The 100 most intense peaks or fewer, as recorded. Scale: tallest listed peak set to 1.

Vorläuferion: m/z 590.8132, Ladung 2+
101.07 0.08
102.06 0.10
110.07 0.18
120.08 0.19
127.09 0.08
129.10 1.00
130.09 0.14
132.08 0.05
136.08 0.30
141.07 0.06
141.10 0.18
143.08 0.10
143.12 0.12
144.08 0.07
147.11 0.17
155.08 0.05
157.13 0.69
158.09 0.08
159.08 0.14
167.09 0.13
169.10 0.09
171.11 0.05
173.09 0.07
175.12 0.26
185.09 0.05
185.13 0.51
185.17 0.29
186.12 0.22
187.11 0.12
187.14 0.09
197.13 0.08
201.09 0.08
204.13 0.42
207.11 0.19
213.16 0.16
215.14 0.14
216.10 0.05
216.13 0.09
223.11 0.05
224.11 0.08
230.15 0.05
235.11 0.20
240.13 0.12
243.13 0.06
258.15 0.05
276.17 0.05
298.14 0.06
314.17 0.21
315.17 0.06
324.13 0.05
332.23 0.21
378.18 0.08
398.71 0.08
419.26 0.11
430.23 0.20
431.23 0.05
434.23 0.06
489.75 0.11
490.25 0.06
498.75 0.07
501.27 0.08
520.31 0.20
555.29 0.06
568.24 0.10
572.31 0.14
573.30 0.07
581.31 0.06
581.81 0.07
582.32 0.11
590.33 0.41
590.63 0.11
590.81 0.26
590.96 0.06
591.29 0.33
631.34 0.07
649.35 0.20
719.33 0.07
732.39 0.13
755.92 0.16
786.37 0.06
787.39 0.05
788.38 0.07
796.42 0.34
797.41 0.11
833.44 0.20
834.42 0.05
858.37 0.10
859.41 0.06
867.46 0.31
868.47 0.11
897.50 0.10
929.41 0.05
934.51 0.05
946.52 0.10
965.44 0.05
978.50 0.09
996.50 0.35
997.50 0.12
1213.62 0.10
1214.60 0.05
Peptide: ALEAFETSK[+57.0215]K (confidence 0.65) or ALEAFETSKK[+57.0215] (confidence 0.10)
Precursor neutral mass: 1179.612 Da
Fragment matches for the leading candidate: y(1)-H2O = 129.10, a(2) = 157.13, b(2) = 185.13, y(8) = 996.50, y(6) = 796.42, y(7) = 867.46, parent 2+ = 590.81, b(3) = 314.17, y(2) = 332.23, y(4) = 520.31, y(5) = 649.35, immonium F = 120.08, y(1) = 147.11, y(1)-NH3 = 130.09, y(8) M+1 = 997.50, y(3) = 419.26, y(8)-H2O 2+ = 489.75, y(7) M+1 = 868.47, immonium E = 102.06, y(8)-H2O = 978.50, y(6) 2+ = 398.71, y(8) 2+ = 498.75, parent-H2O 2+ = 581.81, y(5)-H2O = 631.34, y(9) 2+ = 555.29, y(7) 2+ = 434.23

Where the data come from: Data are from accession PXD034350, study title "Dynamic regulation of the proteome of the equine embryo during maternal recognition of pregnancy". The sample originates from Equus caballus. The study examines how the proteome and transcriptome of the equine embryo change during maternal recognition of pregnancy. Embryos were collected by uterine flushing from mares on days 10 to 13 after ovulation, and proteins were compared mainly between small (≤5 mm) and large (≥7 mm) embryos. Embryo samples concentrated on 10K Amicon filters, short SDS-PAGE, in-gel reduction, alkylation, LysC and trypsin digestion; nano-LC on a 50 cm C18 EasySpray column coupled to a Q Exactive HF-X, data-dependent acquisition, MaxQuant analysis. Recorded for this sample: material: embryo (conceptus). The proteins underwent trypsin digestion. Spectra were acquired by HCD fragmentation.